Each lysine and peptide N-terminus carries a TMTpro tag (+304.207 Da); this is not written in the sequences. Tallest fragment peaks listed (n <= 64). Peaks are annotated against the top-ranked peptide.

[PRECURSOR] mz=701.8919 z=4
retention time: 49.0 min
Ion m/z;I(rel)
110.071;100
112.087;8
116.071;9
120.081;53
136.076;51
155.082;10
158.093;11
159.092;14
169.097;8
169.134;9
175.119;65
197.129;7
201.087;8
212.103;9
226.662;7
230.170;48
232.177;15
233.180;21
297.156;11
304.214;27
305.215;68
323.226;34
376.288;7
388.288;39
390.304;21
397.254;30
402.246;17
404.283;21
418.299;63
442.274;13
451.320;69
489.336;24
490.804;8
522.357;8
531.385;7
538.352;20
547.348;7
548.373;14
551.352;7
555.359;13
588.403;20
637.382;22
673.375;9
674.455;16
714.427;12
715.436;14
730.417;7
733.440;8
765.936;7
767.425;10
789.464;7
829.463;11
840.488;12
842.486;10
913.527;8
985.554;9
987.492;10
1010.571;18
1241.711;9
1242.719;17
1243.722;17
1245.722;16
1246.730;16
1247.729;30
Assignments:
- 110.071: H immonium
- 305.215: whole tag
- 175.119: y1
- 404.283: b1
- 1010.571: y10
- 714.427: y7
- 829.463: b14²⁺
- 297.156: internal-PAQ
- 158.093: y1-NH3
- 842.486: y8
- 673.375: b10²⁺
- 112.087: R-NH3 immonium
- 913.527: y9
- 376.288: a1
- 765.936: y16²⁺
- 730.417: y15²⁺
Likeliest peptide: VGELTREANALAAGHPAQAVAINAR
Conf.: 90%
Mods: only the fixed ones | Elemental formula: C114[13C]7H203N37[15N]2O37 | Theoretical neutral mass: 2803.5378 Da | Matched intensity: 29% | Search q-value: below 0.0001 | Protein: Spectrin beta chain, non-erythrocytic 2 (SPTBN2, O15020) | Species: Homo sapiens | Measured neutral mass: 2803.538 Da | Order not fixed by the main ion series: G2-N9, L11-G14, A19-A24

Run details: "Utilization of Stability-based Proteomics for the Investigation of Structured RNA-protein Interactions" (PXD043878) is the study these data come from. organism=Homo sapiens. Digestion: trypsin. Instrument = Orbitrap Exploris 480; fragmentation = HCD.